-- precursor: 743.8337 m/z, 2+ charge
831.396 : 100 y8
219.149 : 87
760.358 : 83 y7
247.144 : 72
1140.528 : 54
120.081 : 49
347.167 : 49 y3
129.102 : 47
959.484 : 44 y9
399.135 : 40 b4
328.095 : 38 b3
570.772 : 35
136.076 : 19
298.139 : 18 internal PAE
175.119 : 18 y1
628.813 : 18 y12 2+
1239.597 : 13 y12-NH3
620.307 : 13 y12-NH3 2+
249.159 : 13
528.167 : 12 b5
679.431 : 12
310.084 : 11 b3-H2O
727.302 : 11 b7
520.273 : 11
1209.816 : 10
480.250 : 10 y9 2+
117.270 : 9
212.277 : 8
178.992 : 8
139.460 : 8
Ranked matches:
* C(+39.99)SPAEKAGLQDGDR (0.75)

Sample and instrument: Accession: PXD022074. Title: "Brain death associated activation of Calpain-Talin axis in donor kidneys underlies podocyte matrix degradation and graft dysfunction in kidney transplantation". The sample derives from Homo sapiens. Experimental condition: run type: fraction series; material: kidney cortex biopsy, pooled; fraction: gel slice 11. The proteins were cleaved with trypsin. Instrument | Q Exactive HF.